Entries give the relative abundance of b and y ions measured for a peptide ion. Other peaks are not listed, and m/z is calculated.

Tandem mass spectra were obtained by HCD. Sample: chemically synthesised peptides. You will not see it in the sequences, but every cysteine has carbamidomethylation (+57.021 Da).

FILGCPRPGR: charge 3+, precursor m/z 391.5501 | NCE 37
mz 456.7452 | y 100 | id y8 2+; mz 329.1932 | y 31 | id y3; mz 400.2032 | y 31 | id y7 2+; mz 175.1190 | y 19 | id y1
mz 513.2873 | y 16 | id y9 2+; mz 291.6772 | y 13 | id y5 2+; mz 371.6925 | y 7 | id y6 2+; mz 582.3470 | y 6 | id y5
mz 261.1598 | y 4 | id b2; mz 799.3992 | y 4 | id y7; mz 232.1404 | y 1 | id y2

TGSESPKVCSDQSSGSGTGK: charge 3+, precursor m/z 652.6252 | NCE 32
mz 680.3210 | y 100 | id y8; mz 791.3623 | y 97 | id y16 2+; mz 747.8463 | y 70 | id y15 2+; mz 593.2889 | y 69 | id y7
mz 159.0764 | y 56 | id b2; mz 899.3996 | y 46 | id y18 2+; mz 506.2569 | y 37 | id y6; mz 927.9103 | y 33 | id y19 2+
mz 808.3795 | y 25 | id y9; mz 1170.4691 | y 25 | id y12; mz 246.1084 | y 24 | id b3; mz 1010.4385 | y 21 | id y11
mz 1148.4888 | y 19 | id b11; mz 204.1343 | y 16 | id y2; mz 362.2034 | y 15 | id y4; mz 699.3199 | y 15 | id y14 2+
mz 923.4065 | y 14 | id y10; mz 1269.5376 | y 13 | id y13; mz 786.3992 | y 11 | id b8; mz 305.1819 | y 10 | id y3
mz 449.2354 | y 10 | id y5; mz 855.8836 | y 10 | id y17 2+; mz 375.1510 | y 9 | id b4; mz 574.7480 | y 8 | id b11 2+
mz 462.1831 | y 6 | id b5; mz 682.2933 | y 6 | id b13 2+; mz 946.4299 | y 6 | id b9; mz 585.7382 | y 5 | id y12 2+
mz 638.7773 | y 5 | id b12 2+; mz 147.1128 | y 4 | id y1; mz 404.6934 | y 4 | id y9 2+; mz 473.7186 | y 3 | id b9 2+
mz 1033.4619 | y 3 | id b10; mz 635.2724 | y 2 | id y13 2+; mz 905.3814 | y 2 | id b19 2+; mz 1397.6326 | y 2 | id y14

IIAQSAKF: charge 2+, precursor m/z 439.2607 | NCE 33
mz 651.3461 | y 100 | id y6; mz 294.1812 | y 64 | id y2; mz 227.1754 | y 35 | id b2; mz 452.2504 | y 33 | id y4
mz 166.0863 | y 32 | id y1; mz 764.4301 | y 32 | id y7; mz 365.2183 | y 16 | id y3; mz 580.3090 | y 11 | id y5
mz 298.2125 | y 3 | id b3; mz 513.3031 | y 2 | id b5

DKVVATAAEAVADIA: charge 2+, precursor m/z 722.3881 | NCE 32
mz 956.5048 | y 100 | id b10; mz 1241.6372 | y 77 | id b13; mz 478.7560 | y 47 | id b10 2+; mz 885.4677 | y 47 | id b9
mz 203.1390 | y 35 | id y2; mz 442.2660 | y 26 | id b4; mz 1055.5731 | y 26 | id b11; mz 443.2375 | y 24 | id b9 2+
mz 614.3508 | y 24 | id b6; mz 685.3879 | y 24 | id b7; mz 343.1976 | y 22 | id b3; mz 756.4250 | y 21 | id b8
mz 513.3031 | y 20 | id b5; mz 244.1292 | y 15 | id b2; mz 1126.6102 | y 15 | id b12; mz 528.2902 | y 13 | id b11 2+
mz 318.1660 | y 7 | id y3

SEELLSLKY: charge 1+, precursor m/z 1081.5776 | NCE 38
mz 346.1245 | y 100 | id b3; mz 217.0819 | y 76 | id b2; mz 459.2086 | y 24 | id b4; mz 310.1761 | y 21 | id y2
mz 510.2922 | y 4 | id y4; mz 572.2926 | y 3 | id b5; mz 423.2602 | y 1 | id y3; mz 659.3246 | y 1 | id b6

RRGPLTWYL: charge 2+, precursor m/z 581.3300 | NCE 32
mz 515.7827 | y 100 | id b8 2+; mz 295.1652 | y 75 | id y2; mz 434.2510 | y 75 | id b7 2+; mz 341.2114 | y 25 | id b6 2+